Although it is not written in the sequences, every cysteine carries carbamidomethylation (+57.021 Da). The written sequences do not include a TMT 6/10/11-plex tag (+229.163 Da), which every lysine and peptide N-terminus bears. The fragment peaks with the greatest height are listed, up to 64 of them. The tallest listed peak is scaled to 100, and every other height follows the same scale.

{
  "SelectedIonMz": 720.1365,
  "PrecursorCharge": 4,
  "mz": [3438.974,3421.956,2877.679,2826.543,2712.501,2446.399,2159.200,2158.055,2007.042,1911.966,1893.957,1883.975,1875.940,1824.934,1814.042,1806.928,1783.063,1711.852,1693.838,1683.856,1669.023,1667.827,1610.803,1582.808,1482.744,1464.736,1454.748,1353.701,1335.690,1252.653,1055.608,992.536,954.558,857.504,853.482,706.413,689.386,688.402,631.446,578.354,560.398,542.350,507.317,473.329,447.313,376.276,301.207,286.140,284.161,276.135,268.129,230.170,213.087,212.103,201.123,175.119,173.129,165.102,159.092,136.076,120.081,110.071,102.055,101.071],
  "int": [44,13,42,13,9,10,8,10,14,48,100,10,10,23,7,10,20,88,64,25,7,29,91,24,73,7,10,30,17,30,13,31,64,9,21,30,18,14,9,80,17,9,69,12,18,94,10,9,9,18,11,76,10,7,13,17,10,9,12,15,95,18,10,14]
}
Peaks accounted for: 376.276 [y1 +K]; 507.317 [y2 +M]; 578.354 [y3 +A]; 706.413 [y4 +Q]; 853.482 [y5 +F]; 301.207 [b1 +A]; 992.536 [b7]; 1252.653 [b9 +PY]; 1353.701 [b10 +T]; 1482.744 [b11 +E]; 1610.803 [b12 +Q]; 1711.852 [b13 +T]; 1824.934 [b14 +I]; 1911.966 [b15 +S]; 688.402 [y4-H2O]; 689.386 [y4-NH3]; 1335.690 [b10-H2O]; 1464.736 [b11-H2O]; 1693.838 [b13-H2O]; 1806.928 [b14-H2O]; 1893.957 [b15-H2O]; 2007.042 [b16-H2O]; 473.329 [a3]; 1454.748 [a11]; 1582.808 [a12]; 1683.856 [a13]; 1883.975 [a15]; 173.129 [int. VT-CO]; 201.123 [int. VT]; 213.087 [int. DP]; 276.135 [int. FQ]; 101.071 [Q immonium]; 102.055 [E immonium]; 120.081 [F immonium]; 136.076 [Y immonium]; 230.170 [cleaved tag]
Candidate: AVTGYRDPYTEQTISLFQAMK, 0.99
Modifications: only the fixed ones; Mass error: +0.7 ppm; Matched intensity: 74%; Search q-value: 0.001; Residues the ladder does not order: V2-D7, P8-Y9

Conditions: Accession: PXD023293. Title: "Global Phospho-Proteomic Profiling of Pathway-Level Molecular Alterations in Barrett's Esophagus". Derived from Homo sapiens. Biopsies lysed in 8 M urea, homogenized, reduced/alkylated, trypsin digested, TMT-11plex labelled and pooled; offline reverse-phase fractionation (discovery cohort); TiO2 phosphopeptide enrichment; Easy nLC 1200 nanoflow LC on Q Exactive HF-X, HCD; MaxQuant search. The digesting enzyme was trypsin. Analysis was carried out on Q Exactive HF-X. Processing: isotope clusters collapsed and converted to charge 1; other peaks left as measured.